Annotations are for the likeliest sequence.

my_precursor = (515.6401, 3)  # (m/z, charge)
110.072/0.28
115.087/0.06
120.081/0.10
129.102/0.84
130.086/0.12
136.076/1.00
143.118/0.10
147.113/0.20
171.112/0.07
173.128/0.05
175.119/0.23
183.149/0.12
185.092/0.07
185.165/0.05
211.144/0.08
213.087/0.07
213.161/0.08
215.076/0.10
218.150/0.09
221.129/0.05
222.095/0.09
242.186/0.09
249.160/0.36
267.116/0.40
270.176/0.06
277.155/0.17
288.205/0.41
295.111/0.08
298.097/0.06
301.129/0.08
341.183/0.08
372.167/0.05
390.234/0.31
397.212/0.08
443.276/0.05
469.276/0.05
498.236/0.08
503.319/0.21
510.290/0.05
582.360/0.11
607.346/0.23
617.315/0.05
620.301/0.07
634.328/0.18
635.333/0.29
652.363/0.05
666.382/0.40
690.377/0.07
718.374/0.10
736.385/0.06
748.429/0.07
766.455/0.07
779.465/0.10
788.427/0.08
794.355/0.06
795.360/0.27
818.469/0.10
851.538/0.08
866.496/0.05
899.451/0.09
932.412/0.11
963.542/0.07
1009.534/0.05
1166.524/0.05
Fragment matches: 136.076: Y immonium, 129.102: y(1)-H2O, 666.382: y(6), 390.234: y(4), 503.319: y(5), 147.113: y(1), 130.086: y(1)-NH3, 582.360: b(5), 779.465: y(7), 242.186: b(2), 218.150: y(2), 341.183: internal-KPD, 748.429: b(7)-H2O, 963.542: y(9), 469.276: internal-KKPD, 866.496: y(8), 652.363: y(12)++
Plausible peptides:
* LKKPDPSIYITAAK, probability 0.99
Intensity explained: 41%
Source protein: Haloacid dehalogenase-like hydrolase domain-containing protein (LOC100823594, A0A0Q3IDY0)
Taxon: Brachypodium distachyon
Precursor neutral mass: 1543.898 Da
Residues whose order the peaks leave open: L1-K2, K3-D5, T11-A12

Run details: The specimen is from Brachypodium distachyon. For digestion, trypsin was used. MS used: Q Exactive HF. Charge deconvolution was applied to those fragments whose charge was readable.